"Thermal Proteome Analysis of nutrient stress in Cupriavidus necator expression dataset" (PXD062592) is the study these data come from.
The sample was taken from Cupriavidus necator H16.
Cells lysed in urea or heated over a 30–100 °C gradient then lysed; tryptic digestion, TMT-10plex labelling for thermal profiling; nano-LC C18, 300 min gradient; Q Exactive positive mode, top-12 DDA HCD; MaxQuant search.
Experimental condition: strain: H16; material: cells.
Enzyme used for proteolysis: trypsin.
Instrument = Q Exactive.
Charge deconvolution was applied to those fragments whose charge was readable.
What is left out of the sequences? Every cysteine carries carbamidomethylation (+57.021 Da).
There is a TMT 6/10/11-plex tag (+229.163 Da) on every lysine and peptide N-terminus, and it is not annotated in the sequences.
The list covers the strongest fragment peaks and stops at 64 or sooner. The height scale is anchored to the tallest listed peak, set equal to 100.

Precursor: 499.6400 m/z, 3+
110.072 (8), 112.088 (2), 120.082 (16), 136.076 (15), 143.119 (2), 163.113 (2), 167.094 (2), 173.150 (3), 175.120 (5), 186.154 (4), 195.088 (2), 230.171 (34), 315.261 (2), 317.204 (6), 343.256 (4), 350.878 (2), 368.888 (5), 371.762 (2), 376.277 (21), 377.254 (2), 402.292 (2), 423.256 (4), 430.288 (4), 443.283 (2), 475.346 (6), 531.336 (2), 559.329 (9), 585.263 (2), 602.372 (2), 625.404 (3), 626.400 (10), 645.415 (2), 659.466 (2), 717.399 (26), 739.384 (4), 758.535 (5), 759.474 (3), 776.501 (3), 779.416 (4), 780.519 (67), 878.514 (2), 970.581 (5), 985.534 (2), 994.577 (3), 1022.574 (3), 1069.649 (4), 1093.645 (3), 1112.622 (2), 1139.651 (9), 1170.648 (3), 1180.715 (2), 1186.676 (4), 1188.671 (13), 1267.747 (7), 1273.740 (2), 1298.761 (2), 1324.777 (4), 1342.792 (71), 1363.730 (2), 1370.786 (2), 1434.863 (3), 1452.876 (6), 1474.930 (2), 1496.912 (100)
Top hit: SLTADVALVK + a sodium ion in place of a proton (+21.982 Da) (site open) (40%)
Precursor neutral mass: 1495.898 Da
Peaks accounted for: parent at 1496.912 | intact tag at 230.171 | y1 at 376.277 | y2 at 475.346 | b1 at 317.204 | y5 at 758.535 | b5 at 739.384 | b2 at 430.288 | a8 at 994.577 | b8 at 1022.574 | b3 at 531.336 | y4 at 659.466 | y9 at 1180.715 | y6-NH3 at 878.514 | b4 at 602.372 | a2 at 402.292